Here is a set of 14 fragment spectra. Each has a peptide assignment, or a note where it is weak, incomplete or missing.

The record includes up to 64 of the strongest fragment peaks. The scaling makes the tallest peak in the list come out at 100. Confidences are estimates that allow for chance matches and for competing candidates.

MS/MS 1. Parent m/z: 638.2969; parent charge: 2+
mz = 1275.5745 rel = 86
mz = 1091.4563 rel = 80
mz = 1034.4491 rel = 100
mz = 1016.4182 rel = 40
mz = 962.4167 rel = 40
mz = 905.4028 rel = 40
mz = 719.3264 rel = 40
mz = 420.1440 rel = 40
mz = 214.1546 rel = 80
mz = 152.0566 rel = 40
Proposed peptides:
- [+57.0215]-ALEGDAEWEAK - very low, 30%
Annotation: [(214.1546, "a2"), (905.4028, "y8"), (1016.4182, "y9-H2O"), (1034.4491, "y9")]

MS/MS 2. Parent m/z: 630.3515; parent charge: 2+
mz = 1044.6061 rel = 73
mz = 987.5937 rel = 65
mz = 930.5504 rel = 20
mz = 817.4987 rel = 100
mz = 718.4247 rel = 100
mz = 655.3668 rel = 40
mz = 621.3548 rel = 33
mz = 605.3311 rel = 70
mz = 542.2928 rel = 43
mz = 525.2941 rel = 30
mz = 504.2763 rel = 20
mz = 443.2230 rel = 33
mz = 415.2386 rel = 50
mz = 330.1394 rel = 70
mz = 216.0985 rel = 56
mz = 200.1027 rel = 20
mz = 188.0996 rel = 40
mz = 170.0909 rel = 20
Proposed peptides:
- [+57.0215]-SAGGIVLTGSAAAK - moderate, 65%
Annotation: [(188.0996, "a2"), (216.0985, "b2"), (330.1394, "b4"), (443.2230, "b5"), (504.2763, "y6"), (542.2928, "b6"), (605.3311, "y7"), (621.3548, "precursor-H2O++"), (655.3668, "b7"), (930.5504, "y10"), (987.5937, "y11"), (1044.6061, "y12")]

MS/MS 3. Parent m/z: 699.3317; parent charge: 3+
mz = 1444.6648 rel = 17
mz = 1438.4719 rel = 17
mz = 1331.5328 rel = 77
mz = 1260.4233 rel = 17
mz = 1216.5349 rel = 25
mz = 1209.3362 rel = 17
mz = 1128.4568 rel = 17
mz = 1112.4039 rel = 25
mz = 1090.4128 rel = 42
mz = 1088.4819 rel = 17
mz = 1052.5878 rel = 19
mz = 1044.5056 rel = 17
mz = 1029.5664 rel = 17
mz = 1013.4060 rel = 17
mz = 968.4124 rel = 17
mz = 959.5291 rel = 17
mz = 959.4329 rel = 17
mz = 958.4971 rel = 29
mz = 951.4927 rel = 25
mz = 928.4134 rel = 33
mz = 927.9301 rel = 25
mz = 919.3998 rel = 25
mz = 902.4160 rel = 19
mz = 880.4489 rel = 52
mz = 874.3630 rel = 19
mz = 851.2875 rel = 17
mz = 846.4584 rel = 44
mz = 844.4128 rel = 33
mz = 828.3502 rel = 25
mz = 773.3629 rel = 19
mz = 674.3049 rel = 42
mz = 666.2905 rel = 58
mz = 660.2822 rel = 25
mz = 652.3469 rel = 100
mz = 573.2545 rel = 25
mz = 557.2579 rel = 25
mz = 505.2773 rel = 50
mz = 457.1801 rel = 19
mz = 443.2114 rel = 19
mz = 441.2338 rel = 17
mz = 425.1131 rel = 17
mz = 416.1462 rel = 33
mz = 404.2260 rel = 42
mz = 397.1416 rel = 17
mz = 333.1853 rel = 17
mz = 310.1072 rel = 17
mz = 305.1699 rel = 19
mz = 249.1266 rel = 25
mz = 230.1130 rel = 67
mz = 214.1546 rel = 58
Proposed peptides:
- [+57.0215]-AIDEAKDEDTADIFTAASR - low, 55%
Annotation: [(214.1546, "a2"), (230.1130, "internal AAS"), (333.1853, "y3"), (404.2260, "y4"), (505.2773, "y5"), (557.2579, "b5"), (573.2545, "b10++"), (652.3469, "y6"), (666.2905, "b12++"), (880.4489, "y8"), (919.3998, "y17-NH3++"), (927.9301, "y17++"), (951.4927, "y9"), (1128.4568, "b10-NH3"), (1216.5349, "b11"), (1444.6648, "b13")]

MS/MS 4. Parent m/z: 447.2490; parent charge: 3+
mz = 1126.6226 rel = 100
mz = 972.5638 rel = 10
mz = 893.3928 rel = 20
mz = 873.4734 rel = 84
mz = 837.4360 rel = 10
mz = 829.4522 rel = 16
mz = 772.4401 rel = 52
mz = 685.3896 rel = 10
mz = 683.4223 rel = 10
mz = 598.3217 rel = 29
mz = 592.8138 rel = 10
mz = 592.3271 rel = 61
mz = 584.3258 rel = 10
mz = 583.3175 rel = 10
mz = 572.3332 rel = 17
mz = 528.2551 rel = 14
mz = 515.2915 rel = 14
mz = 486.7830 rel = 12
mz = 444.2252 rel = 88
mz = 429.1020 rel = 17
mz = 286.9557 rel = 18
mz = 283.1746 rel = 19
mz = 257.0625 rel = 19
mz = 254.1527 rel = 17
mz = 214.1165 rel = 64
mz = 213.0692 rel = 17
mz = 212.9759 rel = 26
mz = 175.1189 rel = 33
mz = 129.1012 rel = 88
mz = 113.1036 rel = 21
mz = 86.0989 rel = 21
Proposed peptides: none found

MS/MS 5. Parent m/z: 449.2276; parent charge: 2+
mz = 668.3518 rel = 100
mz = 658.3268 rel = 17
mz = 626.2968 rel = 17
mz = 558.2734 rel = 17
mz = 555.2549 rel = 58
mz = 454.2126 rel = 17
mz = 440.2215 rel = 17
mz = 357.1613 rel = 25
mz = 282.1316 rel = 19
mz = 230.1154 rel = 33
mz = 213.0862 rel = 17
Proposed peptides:
- TQLTC[+57.0215]FK - high, 95%
PTMs: carbamidomethylation on C5
Bond coverage: 3 of 6
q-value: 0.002
Annotation: [(213.0862, "b2-NH3"), (230.1154, "b2"), (440.2215, "precursor-H2O++"), (454.2126, "y3"), (555.2549, "y4"), (668.3518, "y5")]

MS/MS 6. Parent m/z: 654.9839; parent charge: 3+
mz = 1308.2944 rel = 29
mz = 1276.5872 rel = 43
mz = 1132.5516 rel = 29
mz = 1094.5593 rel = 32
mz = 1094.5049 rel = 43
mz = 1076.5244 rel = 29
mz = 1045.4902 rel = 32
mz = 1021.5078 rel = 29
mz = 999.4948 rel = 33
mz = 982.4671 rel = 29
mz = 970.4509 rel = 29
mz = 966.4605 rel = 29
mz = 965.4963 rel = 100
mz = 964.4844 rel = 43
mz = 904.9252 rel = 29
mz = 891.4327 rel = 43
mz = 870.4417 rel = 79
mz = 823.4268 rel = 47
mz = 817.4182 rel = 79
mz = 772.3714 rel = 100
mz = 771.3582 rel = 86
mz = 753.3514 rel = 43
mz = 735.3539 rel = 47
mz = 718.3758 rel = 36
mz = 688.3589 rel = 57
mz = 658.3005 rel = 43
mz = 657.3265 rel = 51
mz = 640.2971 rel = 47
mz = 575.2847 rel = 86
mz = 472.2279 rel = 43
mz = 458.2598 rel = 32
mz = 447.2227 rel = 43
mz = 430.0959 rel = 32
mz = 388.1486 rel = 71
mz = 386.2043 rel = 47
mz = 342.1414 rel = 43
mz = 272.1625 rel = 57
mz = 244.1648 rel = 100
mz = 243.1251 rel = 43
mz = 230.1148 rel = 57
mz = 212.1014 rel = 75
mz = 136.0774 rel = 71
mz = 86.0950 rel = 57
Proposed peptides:
- [+57.0215]-TLAEGQNVEFEIQDGQK - low, 40%
Annotation: [(86.0950, "immonium L/I"), (244.1648, "a2"), (272.1625, "b2"), (447.2227, "y4"), (575.2847, "y5"), (640.2971, "b6-NH3"), (657.3265, "b6"), (688.3589, "y6"), (753.3514, "b7-H2O"), (817.4182, "y7"), (870.4417, "b8"), (964.4844, "y8"), (982.4671, "b9-NH3"), (999.4948, "b9")]

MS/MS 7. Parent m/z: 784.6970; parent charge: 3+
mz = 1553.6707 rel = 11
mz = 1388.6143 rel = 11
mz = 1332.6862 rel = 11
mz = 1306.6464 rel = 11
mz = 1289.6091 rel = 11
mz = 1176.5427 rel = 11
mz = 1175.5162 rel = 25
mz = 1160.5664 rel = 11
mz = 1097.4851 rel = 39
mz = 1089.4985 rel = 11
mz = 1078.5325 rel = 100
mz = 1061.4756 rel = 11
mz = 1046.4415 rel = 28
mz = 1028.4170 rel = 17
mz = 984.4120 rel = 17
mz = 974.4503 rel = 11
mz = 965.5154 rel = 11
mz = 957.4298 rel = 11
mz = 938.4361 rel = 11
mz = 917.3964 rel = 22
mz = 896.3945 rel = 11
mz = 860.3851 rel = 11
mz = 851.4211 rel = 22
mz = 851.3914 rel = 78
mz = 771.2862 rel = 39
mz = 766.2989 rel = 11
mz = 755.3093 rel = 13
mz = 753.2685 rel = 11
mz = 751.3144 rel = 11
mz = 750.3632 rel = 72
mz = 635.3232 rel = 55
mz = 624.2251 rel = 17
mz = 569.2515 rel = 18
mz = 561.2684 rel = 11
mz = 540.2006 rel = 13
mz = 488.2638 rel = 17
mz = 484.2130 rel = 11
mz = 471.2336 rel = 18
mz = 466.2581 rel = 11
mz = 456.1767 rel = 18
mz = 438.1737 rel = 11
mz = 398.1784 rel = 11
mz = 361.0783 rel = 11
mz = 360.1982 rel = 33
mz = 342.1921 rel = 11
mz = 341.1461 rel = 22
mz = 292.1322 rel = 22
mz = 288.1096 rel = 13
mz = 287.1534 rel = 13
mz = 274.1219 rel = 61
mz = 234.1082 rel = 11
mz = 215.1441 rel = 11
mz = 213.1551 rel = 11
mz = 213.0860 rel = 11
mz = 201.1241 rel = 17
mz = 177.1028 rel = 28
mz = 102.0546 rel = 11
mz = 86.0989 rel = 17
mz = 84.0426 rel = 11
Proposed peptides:
- [+57.0215]-FSLPDQDGEEVNLTDFQGQR - moderate, 75%
Annotation: [(86.0989, "immonium L/I"), (102.0546, "immonium E"), (177.1028, "a1"), (201.1241, "internal SL"), (213.0860, "internal PD"), (274.1219, "b2-H2O"), (292.1322, "b2"), (341.1461, "internal PDQ"), (342.1921, "y3-H2O"), (360.1982, "y3"), (456.1767, "internal PDQD"), (471.2336, "y4-NH3"), (488.2638, "y4"), (635.3232, "y5"), (750.3632, "y6"), (851.3914, "y7"), (860.3851, "b7"), (917.3964, "b8"), (974.4503, "y17++"), (1028.4170, "b9-H2O"), (1046.4415, "b9"), (1078.5325, "y9"), (1160.5664, "y10-NH3"), (1176.5427, "precursor++"), (1289.6091, "y11-NH3"), (1306.6464, "y11"), (1388.6143, "b12")]

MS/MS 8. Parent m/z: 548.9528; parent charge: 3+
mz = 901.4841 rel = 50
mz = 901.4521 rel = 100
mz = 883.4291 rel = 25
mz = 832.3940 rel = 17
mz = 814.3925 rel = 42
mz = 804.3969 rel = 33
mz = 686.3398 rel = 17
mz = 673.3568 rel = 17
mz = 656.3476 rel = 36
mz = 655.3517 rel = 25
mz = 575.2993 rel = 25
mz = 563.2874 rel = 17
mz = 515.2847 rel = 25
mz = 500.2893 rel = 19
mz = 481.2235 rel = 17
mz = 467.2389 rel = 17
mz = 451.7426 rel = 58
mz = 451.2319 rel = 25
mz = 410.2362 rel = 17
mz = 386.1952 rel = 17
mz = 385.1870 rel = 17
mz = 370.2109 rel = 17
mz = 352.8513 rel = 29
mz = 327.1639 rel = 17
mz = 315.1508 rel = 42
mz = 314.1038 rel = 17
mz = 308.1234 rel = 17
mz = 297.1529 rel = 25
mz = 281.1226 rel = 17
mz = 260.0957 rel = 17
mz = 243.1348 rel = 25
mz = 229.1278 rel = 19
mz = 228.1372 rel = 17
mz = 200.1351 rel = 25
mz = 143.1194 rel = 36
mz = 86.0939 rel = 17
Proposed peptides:
- [+57.0215]-IGSISGTAPTQGELEK - low, 40%
Annotation: [(86.0939, "immonium L/I"), (143.1194, "a1"), (200.1351, "a2"), (228.1372, "b2"), (297.1529, "b3-H2O"), (327.1639, "internal PTQ"), (410.2362, "b4-H2O"), (451.2319, "y8++"), (515.2847, "b5"), (575.2993, "y5"), (655.3517, "b7-H2O"), (673.3568, "b7"), (686.3398, "y6-NH3"), (804.3969, "y7"), (883.4291, "y8-H2O"), (901.4521, "y8")]

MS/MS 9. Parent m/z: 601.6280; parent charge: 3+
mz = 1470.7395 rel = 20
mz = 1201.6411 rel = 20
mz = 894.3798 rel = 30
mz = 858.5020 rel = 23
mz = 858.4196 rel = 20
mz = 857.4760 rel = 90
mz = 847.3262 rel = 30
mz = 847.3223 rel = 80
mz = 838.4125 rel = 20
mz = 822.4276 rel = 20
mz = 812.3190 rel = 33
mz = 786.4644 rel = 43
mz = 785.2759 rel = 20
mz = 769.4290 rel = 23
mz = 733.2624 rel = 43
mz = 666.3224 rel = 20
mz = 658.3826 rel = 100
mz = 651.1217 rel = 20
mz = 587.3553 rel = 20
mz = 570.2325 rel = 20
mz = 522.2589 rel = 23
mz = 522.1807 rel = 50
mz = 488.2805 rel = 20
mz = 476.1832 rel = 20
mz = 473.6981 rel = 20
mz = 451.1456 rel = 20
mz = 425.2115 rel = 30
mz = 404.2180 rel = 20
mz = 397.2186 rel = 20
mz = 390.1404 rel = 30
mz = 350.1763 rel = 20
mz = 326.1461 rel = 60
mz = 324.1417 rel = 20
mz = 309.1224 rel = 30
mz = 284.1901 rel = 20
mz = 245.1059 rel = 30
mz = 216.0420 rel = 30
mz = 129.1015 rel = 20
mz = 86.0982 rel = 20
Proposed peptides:
- [+57.0215]-YDDAPNNVAQAVIEAR - low, 40%
Annotation: [(86.0982, "immonium L/I"), (326.1461, "internal PNN"), (425.2115, "internal PNNV"), (451.1456, "b3"), (488.2805, "y4"), (522.1807, "b4"), (587.3553, "y5"), (658.3826, "y6"), (769.4290, "y7-NH3"), (847.3223, "b7"), (857.4760, "y8")]

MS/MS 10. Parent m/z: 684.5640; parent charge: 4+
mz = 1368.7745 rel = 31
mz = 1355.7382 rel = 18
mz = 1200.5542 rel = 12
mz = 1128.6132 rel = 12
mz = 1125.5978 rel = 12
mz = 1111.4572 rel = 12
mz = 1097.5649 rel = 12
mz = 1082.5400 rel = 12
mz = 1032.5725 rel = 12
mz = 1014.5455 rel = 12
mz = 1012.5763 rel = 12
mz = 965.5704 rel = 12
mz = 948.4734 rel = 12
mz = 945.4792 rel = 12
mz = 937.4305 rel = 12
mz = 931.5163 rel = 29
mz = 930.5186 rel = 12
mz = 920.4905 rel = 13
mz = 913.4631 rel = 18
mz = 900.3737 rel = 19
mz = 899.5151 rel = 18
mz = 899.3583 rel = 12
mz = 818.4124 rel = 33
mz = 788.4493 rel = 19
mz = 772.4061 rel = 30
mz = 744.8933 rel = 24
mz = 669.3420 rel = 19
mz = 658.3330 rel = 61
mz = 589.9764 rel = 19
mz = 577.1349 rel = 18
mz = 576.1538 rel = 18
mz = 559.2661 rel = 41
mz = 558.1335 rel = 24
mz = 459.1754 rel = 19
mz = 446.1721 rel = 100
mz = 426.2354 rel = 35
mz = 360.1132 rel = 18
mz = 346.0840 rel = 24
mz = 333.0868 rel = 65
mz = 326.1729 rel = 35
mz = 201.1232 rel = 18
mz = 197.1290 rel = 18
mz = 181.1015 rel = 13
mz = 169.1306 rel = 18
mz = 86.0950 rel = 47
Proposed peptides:
- [+57.0215]-C[+57.0215]DLLVLKPEAYQTPVELDDDDDD - low, 40%
Annotation: [(86.0950, "immonium L/I"), (326.1729, "internal PVE"), (333.0868, "b2"), (346.0840, "y3-H2O"), (426.2354, "internal KPEA"), (446.1721, "b3"), (459.1754, "internal LDDD"), (658.3330, "b5"), (899.5151, "b7"), (948.4734, "b16-H2O++"), (1125.5978, "b9")]

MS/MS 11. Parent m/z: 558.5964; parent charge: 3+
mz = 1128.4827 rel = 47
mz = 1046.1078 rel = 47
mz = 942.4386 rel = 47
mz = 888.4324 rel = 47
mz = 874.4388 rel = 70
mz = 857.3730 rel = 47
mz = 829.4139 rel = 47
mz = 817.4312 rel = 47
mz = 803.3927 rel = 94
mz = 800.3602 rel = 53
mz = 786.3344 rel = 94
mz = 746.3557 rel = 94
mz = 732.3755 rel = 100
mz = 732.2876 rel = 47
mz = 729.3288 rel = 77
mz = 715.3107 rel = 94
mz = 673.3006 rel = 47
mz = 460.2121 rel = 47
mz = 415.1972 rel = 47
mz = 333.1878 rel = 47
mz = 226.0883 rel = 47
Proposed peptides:
- [+57.0215]-REEENAAAAEIEER - very low, 20%
- REEE[+57.0215]NAAAAEIEER - very low, 5%
- REE[+57.0215]ENAAAAEIEER - very low, 5%
- RE[+57.0215]EENAAAAEIEER - very low, 5%
Annotation under the best match: [(415.1972, "y3-H2O"), (715.3107, "b5"), (729.3288, "y6-NH3"), (746.3557, "y6"), (786.3344, "b6"), (800.3602, "y7-NH3"), (857.3730, "b7"), (888.4324, "y8"), (942.4386, "y9-NH3"), (1128.4827, "b10")]

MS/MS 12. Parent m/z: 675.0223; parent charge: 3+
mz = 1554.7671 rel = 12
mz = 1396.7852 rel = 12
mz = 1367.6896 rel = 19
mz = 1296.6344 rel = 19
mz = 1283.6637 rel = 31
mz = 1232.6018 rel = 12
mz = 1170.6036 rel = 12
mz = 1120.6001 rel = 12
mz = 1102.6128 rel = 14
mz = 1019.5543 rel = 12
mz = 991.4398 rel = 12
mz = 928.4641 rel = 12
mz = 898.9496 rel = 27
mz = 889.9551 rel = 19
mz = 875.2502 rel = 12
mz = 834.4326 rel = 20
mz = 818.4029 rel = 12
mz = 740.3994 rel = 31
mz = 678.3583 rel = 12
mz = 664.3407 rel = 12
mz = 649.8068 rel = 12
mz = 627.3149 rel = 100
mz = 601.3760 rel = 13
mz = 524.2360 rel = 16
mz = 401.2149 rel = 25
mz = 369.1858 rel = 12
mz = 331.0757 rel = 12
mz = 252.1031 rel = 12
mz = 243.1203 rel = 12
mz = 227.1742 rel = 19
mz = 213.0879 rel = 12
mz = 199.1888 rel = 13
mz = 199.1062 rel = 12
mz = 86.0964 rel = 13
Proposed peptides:
- IIELAGH[+57.0215]LDTYIPEPER - moderate, 65%
Annotation: [(86.0964, "immonium L/I"), (227.1742, "b2"), (401.2149, "y3"), (627.3149, "y5"), (740.3994, "y6"), (834.4326, "y14++"), (889.9551, "y15-H2O++"), (898.9496, "y15++"), (1019.5543, "b9"), (1120.6001, "b10"), (1232.6018, "y10"), (1283.6637, "b11"), (1554.7671, "y13")]

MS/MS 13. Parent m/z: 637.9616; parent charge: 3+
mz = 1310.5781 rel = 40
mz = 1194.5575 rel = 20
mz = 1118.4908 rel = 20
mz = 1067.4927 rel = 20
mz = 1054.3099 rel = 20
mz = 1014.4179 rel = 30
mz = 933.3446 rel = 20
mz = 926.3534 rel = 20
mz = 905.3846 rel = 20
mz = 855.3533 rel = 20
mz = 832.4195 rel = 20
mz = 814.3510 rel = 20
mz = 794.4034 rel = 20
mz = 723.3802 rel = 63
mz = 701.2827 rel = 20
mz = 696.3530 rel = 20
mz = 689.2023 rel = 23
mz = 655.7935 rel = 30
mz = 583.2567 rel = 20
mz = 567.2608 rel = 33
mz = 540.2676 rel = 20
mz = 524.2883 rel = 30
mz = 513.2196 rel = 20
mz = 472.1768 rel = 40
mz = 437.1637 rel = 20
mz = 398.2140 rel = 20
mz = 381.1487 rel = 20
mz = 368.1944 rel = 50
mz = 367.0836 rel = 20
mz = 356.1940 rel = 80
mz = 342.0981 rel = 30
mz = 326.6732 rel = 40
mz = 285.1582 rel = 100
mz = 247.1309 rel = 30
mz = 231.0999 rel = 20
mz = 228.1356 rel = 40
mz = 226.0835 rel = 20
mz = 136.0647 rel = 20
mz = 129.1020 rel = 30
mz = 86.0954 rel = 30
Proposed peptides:
- [+57.0215]-VAGAPAQAAGNNDLDNELD - low, 40%
Annotation: [(86.0954, "immonium L/I"), (129.1020, "a1"), (228.1356, "b2"), (247.1309, "y2"), (285.1582, "b3"), (356.1940, "b4"), (368.1944, "internal APAQ"), (524.2883, "b6"), (723.3802, "b8"), (1194.5575, "b13")]

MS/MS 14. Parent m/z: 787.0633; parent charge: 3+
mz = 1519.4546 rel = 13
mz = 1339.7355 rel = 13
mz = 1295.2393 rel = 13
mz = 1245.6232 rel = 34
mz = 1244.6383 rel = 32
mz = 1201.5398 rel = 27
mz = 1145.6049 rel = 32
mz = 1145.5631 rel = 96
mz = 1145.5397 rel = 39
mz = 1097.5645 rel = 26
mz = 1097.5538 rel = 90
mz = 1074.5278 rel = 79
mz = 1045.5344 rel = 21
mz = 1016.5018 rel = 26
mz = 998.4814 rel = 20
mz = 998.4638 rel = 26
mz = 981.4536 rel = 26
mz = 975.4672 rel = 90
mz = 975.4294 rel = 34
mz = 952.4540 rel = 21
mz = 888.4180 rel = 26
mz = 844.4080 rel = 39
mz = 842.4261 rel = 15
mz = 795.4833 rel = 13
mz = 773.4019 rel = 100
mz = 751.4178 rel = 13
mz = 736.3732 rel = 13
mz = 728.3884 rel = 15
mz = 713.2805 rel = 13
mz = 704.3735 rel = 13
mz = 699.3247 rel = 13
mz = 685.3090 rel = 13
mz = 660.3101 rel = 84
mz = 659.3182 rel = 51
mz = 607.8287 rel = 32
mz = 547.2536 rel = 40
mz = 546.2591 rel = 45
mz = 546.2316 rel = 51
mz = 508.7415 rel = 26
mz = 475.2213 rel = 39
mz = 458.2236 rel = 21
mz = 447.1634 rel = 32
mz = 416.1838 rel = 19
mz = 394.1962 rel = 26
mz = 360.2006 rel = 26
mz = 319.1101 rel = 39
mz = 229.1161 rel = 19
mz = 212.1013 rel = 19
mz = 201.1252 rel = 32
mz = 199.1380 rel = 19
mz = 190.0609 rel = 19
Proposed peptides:
- [+57.0215]-C[+57.0215]TQVLQGATVVAVSDINADNAR - moderate, 70%
Annotation: [(190.0609, "a1"), (201.1252, "internal TV"), (229.1161, "y4-H2O++"), (319.1101, "b2"), (360.2006, "y3"), (447.1634, "b3"), (475.2213, "y4"), (546.2316, "b4"), (546.2591, "y5"), (659.3182, "b5"), (660.3101, "y6"), (773.4019, "y7"), (842.4261, "y17-NH3++"), (844.4080, "b7"), (888.4180, "y8"), (975.4672, "y9"), (998.4638, "b9-H2O"), (1016.5018, "b9"), (1074.5278, "y10"), (1097.5538, "b10-H2O"), (1145.5631, "y11"), (1244.6383, "y12")]

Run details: Organism(s): Klebsiella pneumoniae. The digesting enzyme was trypsin. The peptides were measured on TripleTOF 5600.